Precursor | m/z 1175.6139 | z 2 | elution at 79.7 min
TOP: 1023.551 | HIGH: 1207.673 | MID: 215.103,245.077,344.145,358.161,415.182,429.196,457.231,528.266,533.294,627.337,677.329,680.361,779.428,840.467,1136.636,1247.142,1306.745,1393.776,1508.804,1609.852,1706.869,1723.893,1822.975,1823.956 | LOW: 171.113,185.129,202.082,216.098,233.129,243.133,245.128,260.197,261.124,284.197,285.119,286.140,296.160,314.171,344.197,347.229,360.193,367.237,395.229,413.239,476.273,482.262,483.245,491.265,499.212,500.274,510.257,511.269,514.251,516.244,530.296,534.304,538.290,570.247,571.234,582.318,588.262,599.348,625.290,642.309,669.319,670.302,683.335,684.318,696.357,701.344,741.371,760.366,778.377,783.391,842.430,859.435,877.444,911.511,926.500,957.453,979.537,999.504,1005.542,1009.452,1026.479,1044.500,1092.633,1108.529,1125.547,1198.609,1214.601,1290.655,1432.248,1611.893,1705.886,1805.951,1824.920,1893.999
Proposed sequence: VDELAVNTDSVAIPFVFGETVK, probability 99%
Chemical formula: C107H168N24O35 | Precursor mass error: +1.2 ppm | Share of listed intensity explained: 72% | Backbone bonds with an ion: 18 of 21 | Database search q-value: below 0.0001
Annotated peaks:
y9	1023.551
y11	1207.673
b5	528.266
int(DELA)	429.196
y16	1723.893
y6	680.361
y10	1136.636
b3	344.145
int(DEL)	358.161
y13	1393.776
y5	533.294
y14	1508.804
b6	627.337
y15	1609.852
b2	215.103
b4	457.231
y7	779.428
y17	1822.975
int(PFVFGE)	677.329
int(DE)	245.077
y12	1306.745
y16-NH3	1706.869
a5	500.274
int(ELA)	314.171
b5-H2O	510.257
y9-H2O	1005.542
int(PFV)	344.197
y3	347.229
b10-H2O	1026.479
int(LAV)	284.197
y18	1893.999
int(NT)	216.098
int(EL)	243.133
b8	842.430
y16-H2O	1705.886
int(PF)	245.128
y8	926.500
int(AV)	171.113
b9	957.453
int(LA)	185.129
int(PFVF)	491.265
int(ELAV)	413.239
y4	476.273
b11-H2O	1125.547
b12	1214.601
int(ELA-H2O)	296.160

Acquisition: Taxon: Maribacter sp. MAR_2009_72. The sample: strain: MAR_2009_72 (DSM 29384); material: cells; medium: HaHa_100V with 0.3 g/L casamino acids; treatment: galactose; dose: 2 g/L; time: harvest at OD600 0.25. Digestion protease: trypsin. The peptide ions were fragmented by HCD; the mass spectrometer was Q Exactive HF.